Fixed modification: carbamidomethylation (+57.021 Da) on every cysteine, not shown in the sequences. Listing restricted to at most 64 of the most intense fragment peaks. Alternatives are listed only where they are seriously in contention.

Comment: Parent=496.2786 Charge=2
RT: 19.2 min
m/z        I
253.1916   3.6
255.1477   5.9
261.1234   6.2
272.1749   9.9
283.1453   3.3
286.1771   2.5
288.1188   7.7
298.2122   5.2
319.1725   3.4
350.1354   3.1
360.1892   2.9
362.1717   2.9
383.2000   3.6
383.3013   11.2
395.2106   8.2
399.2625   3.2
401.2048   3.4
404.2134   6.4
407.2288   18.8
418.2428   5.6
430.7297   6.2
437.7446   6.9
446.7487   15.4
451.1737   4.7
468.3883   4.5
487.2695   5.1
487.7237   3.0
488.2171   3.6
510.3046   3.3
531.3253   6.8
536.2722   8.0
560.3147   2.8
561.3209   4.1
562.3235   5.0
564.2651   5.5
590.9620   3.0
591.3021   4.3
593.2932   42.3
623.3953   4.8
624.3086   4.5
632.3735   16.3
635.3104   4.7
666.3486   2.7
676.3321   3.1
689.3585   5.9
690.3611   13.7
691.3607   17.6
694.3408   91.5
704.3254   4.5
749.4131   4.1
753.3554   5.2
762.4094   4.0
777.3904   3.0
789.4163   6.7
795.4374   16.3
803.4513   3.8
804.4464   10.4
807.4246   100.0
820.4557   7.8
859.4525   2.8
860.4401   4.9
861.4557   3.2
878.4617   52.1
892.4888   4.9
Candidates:
- LALTGEYPK, probability 0.99
Formula: C46H74N10O14; Calculated mass: 990.5386 Da; Error: +4.1 ppm; Intensity explained: 58%; Bond coverage: 6 of 8; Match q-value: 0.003; Organism: Myxococcus xanthus; Stretches of unproven order: Y7-K9
Peak assignments: 807.4246: y7; 694.3408: y6; 878.4617: y8; 593.2932: y5; 407.2288: y3; 395.2106: y7-H2O++; 536.2722: y4; 288.1188: int TGE; 789.4163: y7-H2O; 404.2134: y7++; 261.1234: int YP; 430.7297: y8-H2O++; 298.2122: b3; 487.2695: prec-H2O++; 401.2048: int LTGE; 399.2625: b4; 676.3321: y6-H2O; 350.1354: int GEY; 286.1771: int ALT

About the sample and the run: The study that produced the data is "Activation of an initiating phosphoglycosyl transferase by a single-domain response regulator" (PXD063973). The sample analysed here came from Myxococcus xanthus DK 1622. Recorded for this sample: strain: DK1622 background; material: cells. The proteins had been digested by trypsin. Which instrument and fragmentation? Orbitrap Exploris 480 and HCD.